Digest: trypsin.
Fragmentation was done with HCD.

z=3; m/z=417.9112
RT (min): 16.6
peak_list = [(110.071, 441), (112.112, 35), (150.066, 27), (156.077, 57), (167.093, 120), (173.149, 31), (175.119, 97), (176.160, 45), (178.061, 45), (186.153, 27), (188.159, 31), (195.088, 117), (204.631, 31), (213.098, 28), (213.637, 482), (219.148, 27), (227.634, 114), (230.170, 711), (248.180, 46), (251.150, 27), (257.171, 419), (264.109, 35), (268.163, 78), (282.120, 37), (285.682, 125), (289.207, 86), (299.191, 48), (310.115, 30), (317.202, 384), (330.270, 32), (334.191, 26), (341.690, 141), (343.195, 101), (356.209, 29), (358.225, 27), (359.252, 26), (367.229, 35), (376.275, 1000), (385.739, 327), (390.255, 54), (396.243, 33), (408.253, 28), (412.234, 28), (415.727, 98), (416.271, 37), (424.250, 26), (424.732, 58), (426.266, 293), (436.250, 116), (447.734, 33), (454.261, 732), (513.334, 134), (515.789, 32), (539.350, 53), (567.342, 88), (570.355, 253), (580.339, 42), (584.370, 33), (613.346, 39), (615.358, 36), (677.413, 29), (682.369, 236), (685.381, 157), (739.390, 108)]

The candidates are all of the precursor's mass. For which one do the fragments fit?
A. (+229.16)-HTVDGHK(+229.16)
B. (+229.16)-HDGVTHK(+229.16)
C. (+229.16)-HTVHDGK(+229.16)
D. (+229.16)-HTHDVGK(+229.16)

Choice A, (+229.16)-HTVDGHK(+229.16).

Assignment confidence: 90%
Peak identities:
| m/z | ion |
|---|---|
| 110.071 | immonium H |
| 167.093 | int GH-CO |
| 195.088 | int GH |
| 230.170 | whole tag |
| 257.171 | y2++ |
| 285.682 | y3++ |
| 310.115 | int DGH |
| 334.191 | y4-H2O++ |
| 341.690 | b4++ |
| 343.195 | y4++ |
| 359.252 | y1-NH3 |
| 367.229 | b1 |
| 376.275 | y1 |
| 412.234 | precursor-NH3+++ |
| 513.334 | y2 |
| 539.350 | a3 |
| 567.342 | b3 |
| 570.355 | y3 |
| 682.369 | b4 |
| 685.381 | y4 |
| 739.390 | b5 |